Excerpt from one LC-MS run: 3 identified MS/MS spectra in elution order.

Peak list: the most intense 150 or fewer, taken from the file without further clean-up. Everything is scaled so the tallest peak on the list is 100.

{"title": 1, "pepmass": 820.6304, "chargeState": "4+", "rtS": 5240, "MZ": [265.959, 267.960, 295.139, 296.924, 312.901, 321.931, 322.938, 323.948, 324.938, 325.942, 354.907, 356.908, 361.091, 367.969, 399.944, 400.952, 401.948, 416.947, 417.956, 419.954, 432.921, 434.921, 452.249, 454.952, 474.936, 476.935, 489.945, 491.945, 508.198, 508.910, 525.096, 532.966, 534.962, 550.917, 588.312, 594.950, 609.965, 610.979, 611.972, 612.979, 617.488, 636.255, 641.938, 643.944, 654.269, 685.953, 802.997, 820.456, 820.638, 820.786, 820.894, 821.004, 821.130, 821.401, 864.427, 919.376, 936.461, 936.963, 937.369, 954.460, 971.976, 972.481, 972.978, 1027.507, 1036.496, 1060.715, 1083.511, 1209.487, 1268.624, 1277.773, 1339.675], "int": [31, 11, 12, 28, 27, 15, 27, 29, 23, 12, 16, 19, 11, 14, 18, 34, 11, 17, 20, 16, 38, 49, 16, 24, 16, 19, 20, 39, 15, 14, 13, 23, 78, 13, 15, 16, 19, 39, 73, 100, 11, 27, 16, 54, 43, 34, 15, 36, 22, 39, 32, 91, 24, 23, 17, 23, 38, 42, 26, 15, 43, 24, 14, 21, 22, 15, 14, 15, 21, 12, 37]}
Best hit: EGAMHQPGESGQQAGSSSTIAGKETWSQFSAK
Certainty: 0.90
Theoretical neutral mass: 3278.4898 Da; Intensity explained: 24%
Assignments:
452.249 y4+
508.198 b5-H2O+
636.255 b6-H2O+
654.269 b6+
864.427 y16++
919.376 b9-H2O+
936.461 y18++
936.963 y18++ 13C
937.369 b9+
954.460 y8+
971.976 y19++
972.481 y19++ 13C
972.978 y19++ 13C2
1027.507 y20-NH3++
1083.511 y9+
1209.487 b12+
1268.624 y11+
1339.675 y12+

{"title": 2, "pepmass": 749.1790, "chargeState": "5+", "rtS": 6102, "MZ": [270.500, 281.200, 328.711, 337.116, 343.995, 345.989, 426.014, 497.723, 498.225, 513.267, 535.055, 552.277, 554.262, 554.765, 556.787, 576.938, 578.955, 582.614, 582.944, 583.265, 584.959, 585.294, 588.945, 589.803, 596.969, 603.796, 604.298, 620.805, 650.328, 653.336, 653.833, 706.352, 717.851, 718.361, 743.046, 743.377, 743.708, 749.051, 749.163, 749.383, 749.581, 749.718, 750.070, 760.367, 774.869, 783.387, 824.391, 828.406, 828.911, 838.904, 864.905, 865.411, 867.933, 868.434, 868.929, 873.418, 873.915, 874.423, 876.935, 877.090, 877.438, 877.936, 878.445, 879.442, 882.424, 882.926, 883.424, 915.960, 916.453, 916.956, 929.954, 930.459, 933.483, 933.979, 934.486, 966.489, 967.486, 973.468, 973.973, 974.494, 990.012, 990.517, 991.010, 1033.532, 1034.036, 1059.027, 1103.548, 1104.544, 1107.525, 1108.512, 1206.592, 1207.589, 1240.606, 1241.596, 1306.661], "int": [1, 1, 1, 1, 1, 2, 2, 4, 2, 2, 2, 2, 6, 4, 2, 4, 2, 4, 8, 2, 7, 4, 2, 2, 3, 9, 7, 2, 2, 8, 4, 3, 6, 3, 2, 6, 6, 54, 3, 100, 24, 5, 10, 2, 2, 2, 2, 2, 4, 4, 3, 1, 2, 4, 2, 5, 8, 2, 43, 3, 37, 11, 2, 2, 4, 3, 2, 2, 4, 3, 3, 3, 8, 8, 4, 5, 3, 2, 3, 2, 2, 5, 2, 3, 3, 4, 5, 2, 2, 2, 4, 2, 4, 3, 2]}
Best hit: YAAEHHVADIVVENQSLLPSTQVHHSTSTSGSALR
Certainty: 0.90
Theoretical neutral mass: 3740.8507 Da; Intensity explained: 47%
Assignments:
497.723 b9++
498.225 b9++ 13C
513.267 internal PSTQV
552.277 y11++
554.262 b10++
554.765 b10++ 13C
584.959 y17+++
585.294 y17+++ 13C
603.796 b11++
604.298 b11++ 13C
620.805 y12++
650.328 internal PSTQVH
653.336 b12++
653.833 b12++ 13C
717.851 b13++
774.869 b14++
828.406 y16++
838.904 b15++
867.933 y17-H2O++
868.434 y17-NH3++
868.929 y17-NH3++ 13C
873.418 b16-H2O++
873.915 b16-NH3++
874.423 b16-NH3++ 13C
876.935 y17++
877.438 y17++ 13C
877.936 y17++ 13C2
878.445 y17++ 13C3
882.424 b16++
882.926 b16++ 13C
883.424 b16++ 13C2
929.954 b17-H2O++
930.459 b17-H2O++ 13C
933.483 y18++
933.979 y18++ 13C
934.486 y18++ 13C2
966.489 y10+
967.486 y10+ 13C
990.012 y19++
990.517 y19++ 13C
991.010 y19++ 13C2
1033.532 y20++
1034.036 y20++ 13C
1103.548 y11+
1104.544 y11+ 13C
1107.525 b10+
1206.592 b11+
1207.589 b11+ 13C
1240.606 y12+

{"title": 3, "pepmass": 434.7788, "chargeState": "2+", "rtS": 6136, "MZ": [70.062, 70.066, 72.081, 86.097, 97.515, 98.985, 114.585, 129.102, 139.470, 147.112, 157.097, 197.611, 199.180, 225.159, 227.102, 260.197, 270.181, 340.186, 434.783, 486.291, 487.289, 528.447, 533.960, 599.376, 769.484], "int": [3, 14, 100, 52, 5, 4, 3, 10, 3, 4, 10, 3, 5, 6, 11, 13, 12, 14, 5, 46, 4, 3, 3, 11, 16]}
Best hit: VGLLPELK
Certainty: 0.99
Theoretical neutral mass: 867.5430 Da; Intensity explained: 86%
Assignments:
70.066 Imm-P
72.081 Imm-V
86.097 Imm-L/I
129.102 a2+
147.112 y1+
157.097 b2+
227.102 internal PE
260.197 y2+
270.181 b3+
340.186 internal LPE
486.291 y4+
599.376 y5+
769.484 y7+

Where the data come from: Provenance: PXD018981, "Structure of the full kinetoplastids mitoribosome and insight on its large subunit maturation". The study's record names Leishmania tarentolae and Trypanosoma cruzi cruzi. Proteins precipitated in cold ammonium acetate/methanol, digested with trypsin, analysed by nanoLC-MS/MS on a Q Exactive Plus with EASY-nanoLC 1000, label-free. Protein digestion was performed with trypsin.